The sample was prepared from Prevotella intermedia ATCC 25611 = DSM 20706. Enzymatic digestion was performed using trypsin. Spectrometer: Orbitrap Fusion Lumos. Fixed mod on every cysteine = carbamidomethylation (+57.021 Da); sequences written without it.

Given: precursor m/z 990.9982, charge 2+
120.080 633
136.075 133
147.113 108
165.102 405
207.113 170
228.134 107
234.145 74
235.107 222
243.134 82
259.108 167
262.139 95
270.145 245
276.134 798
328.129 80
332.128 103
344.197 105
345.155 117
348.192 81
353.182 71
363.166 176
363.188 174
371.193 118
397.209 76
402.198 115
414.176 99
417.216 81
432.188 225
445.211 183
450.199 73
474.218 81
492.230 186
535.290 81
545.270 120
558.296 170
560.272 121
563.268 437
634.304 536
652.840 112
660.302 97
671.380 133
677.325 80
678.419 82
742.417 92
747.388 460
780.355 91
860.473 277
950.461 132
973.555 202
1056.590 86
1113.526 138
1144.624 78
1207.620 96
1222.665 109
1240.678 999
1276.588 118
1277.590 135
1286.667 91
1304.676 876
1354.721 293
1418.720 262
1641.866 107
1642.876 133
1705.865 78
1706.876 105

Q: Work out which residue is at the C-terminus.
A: Residue: lysine (K).

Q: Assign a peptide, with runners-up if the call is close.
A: FQSSLNPSM[Oxidation]LLLAAETDK [99%]

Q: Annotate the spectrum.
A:
* 1240.678 = y12-CH4SO
* 1304.676 = y12
* 276.134 = b2
* 120.080 = F immonium
* 634.304 = y6
* 747.388 = y7
* 563.268 = y5
* 1354.721 = y13-CH4SO
* 860.473 = y8
* 432.188 = b4-H2O
* 973.555 = y9
* 492.230 = y4
* 445.211 = PSM[Oxidation]L internal
* 363.166 = b3
* 363.188 = y3
* 558.296 = PSM[Oxidation]LL internal
* 259.108 = b2-NH3
* 1642.876 = y16-CH4SO isotope
* 671.380 = PSM[Oxidation]LLL internal
* 545.270 = b5-H2O
* 345.155 = b3-H2O
* 402.198 = SSLN internal
* 652.840 = y12^2+
* 147.113 = y1
* 1641.866 = y16-CH4SO
* 228.134 = LN internal
* 1706.876 = y16 isotope
* 332.128 = PSM[Oxidation] internal
* 660.302 = b6-NH3
* 1207.620 = y11
* 262.139 = y2
* 1286.667 = y12-H2O
* 1056.590 = y10-CH4SO
* 474.218 = y4-H2O
* 677.325 = b6
* 1705.865 = y16
* 450.199 = b4

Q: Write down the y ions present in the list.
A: y1, y2, y3, y4, y5, y6, y7, y8, y9, y11, y12 and y16.

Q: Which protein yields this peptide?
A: Sulfatase N-terminal domain-containing protein (CUB97_06665, A0A2M8M9R9), residues 101 to 118 (shared; other genes: 11).

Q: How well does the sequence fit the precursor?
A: The calculated m/z comes out at 991.0010, for an error of -2.8 ppm.

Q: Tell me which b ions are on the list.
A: b2, b3, b4 and b6.